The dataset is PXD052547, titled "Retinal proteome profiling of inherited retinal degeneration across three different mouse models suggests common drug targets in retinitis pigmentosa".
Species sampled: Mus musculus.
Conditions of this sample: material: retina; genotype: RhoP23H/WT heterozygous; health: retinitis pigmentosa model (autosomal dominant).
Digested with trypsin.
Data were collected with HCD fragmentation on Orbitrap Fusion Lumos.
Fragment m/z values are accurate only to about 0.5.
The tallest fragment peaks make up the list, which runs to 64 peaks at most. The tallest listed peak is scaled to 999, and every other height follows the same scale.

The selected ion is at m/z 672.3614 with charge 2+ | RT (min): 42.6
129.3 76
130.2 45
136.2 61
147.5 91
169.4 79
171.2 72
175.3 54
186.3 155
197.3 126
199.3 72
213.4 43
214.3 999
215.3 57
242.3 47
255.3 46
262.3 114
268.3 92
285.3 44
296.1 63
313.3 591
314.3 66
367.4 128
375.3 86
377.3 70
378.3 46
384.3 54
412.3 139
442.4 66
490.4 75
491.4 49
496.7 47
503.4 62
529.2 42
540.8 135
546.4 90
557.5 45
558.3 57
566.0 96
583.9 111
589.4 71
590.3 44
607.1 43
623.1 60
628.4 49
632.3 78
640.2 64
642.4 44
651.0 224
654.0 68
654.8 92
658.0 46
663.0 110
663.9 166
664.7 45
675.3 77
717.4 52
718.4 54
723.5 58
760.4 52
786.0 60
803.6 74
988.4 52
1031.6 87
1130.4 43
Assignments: y1 (147.5), y2 (262.3), y3 (375.3), y4 (546.4), y6 (803.6), y8 (1031.6), y9^2+ (566.0), y10^2+ (623.1), b2 (214.3), b3 (313.3), b4 (412.3), y1-H2O (129.3), b2-NH3 (197.3), a2 (186.3), a3 (285.3), a4 (384.3)
Likeliest peptide: VNVVEQEK[+43.0058]IDK - fairly confident
Elemental formula: C57H98N16O21; Calculated mass: 1342.7092 Da; Explained intensity: 46%; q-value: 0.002; Measured neutral mass: 1342.708 Da; Residues the ladder does not order: Q6-E7